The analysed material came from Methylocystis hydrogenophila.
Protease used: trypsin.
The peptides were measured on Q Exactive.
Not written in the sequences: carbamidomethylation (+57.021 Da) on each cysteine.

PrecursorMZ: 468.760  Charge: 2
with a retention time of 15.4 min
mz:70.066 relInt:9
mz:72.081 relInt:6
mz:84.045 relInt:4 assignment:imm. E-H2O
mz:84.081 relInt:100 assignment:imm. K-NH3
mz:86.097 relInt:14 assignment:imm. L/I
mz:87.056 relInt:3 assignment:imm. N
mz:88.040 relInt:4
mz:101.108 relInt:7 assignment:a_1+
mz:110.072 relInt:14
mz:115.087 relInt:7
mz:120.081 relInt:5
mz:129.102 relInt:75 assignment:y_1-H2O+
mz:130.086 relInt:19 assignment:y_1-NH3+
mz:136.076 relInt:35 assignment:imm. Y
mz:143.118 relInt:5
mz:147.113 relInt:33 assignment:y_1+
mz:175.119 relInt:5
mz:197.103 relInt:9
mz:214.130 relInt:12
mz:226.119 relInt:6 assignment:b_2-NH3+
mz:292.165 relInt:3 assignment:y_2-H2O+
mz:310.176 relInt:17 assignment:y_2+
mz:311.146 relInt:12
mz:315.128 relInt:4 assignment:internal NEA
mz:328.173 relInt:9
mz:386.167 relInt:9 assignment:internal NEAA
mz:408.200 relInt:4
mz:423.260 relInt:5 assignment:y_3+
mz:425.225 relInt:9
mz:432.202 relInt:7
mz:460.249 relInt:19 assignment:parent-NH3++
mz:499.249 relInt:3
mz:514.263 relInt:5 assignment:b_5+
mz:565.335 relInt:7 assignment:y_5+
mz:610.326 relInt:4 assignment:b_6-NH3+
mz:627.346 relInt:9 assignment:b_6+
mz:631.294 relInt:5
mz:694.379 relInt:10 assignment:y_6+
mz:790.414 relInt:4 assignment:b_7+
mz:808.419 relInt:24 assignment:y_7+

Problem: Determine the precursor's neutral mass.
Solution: With 1.00728 as the proton mass, (m/z − 1.00728) × 2 = 935.505 Da.

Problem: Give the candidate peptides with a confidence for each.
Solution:
1. KNEAALYK - 99%